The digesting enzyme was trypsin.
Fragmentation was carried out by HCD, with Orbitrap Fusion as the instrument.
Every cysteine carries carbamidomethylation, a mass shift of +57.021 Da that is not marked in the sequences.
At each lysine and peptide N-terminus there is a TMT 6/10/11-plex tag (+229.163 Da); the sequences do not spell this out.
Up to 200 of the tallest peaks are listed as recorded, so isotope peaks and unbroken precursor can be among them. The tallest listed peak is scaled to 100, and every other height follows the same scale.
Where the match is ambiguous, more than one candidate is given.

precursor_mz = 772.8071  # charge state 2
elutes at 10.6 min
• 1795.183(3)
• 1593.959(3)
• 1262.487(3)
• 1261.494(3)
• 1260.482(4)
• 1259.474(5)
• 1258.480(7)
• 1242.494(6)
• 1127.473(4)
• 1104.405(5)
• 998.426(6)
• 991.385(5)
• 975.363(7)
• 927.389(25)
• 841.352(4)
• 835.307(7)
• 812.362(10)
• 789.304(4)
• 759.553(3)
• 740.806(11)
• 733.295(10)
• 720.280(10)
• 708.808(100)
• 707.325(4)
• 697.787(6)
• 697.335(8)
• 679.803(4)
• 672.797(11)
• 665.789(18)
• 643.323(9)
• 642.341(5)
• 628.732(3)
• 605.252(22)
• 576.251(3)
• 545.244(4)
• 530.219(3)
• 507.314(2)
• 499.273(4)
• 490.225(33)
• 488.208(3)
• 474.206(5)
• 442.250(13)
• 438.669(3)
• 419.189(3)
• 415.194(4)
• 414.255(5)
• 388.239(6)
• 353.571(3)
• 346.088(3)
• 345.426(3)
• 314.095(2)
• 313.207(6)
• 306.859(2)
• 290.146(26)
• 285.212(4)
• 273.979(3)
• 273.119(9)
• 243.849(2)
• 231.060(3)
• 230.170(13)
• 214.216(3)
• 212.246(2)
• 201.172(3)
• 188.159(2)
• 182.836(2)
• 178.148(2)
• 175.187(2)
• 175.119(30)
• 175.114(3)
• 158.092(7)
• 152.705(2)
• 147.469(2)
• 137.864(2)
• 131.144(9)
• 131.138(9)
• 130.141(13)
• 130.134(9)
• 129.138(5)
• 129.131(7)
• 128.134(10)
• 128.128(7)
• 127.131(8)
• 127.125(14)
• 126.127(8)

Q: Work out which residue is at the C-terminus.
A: R, that is, arginine.

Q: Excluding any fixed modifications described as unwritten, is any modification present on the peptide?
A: Yes, list oxidation on M1 and oxidation on M4.

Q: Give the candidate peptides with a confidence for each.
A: M[Oxidation]EGM[Oxidation]DDDAEDR
Probability correct: 99%

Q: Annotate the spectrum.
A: 126.127 reporter ion, 127.125 reporter ion, 127.131 reporter ion, 128.128 reporter ion, 128.134 reporter ion, 129.131 reporter ion, 129.138 reporter ion, 130.134 reporter ion, 130.141 reporter ion, 131.138 reporter ion, 131.144 reporter ion, 158.092 y1-NH3, 175.119 y1, 230.170 cleaved tag, 273.119 y2-NH3, 290.146 y2, 346.088 int DDD, 419.189 y3, 442.250 b2-CH4SO, 490.225 y4, 499.273 b3-CH4SO, 605.252 y5, 720.280 y6, 740.806 prec-CH4SO(2+), 835.307 y7, 975.363 y9-CH4SO, 991.385 b7-CH4SO, 1104.405 y10-CH4SO

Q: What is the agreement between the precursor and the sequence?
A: The calculated m/z equals 772.8057; accordingly, the error equals +1.7 ppm.

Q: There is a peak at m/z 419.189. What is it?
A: The ion at m/z 419.189 is y3, corresponding to the last 3 residues (EDR), charge 1+.

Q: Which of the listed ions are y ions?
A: y1, y2, y3, y4, y5, y6 and y7.